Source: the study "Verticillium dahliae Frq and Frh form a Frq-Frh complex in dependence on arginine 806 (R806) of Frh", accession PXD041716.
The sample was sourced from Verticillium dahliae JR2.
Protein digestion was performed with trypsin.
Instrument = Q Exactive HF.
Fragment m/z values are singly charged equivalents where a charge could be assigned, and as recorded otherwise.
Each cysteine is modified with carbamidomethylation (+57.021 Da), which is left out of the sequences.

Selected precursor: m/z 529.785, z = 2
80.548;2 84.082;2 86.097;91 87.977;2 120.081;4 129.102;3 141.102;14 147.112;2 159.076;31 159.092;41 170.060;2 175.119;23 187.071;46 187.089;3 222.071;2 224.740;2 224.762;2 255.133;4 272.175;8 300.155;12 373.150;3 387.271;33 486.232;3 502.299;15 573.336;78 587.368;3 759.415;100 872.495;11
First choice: DALWADLVR
How sure: 0.99
Calculated monoisotopic mass: 1057.5556 Da | Matched intensity: 90% | Cleavages seen: 6 of 8 | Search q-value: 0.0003 | Organism: Verticillium dahliae | Measured neutral mass: 1057.555 Da | Order taken from the database: D1-A2, L7-V8
Peak identities:
80.548;2[?] 84.082;2[?] 86.097;91[imm. L/I] 87.977;2[?] 120.081;4[?] 129.102;3[?] 141.102;14[?] 147.112;2[?] 159.076;31[a2] 159.092;41[imm. W] 170.060;2[?] 175.119;23[y1] 187.071;46[b2] 187.089;3[?] 222.071;2[?] 224.740;2[?] 224.762;2[?] 255.133;4[?] 272.175;8[?] 300.155;12[b3] 373.150;3[int. WAD] 387.271;33[y3] 486.232;3[b4] 502.299;15[y4] 573.336;78[y5] 587.368;3[?] 759.415;100[y6] 872.495;11[y7]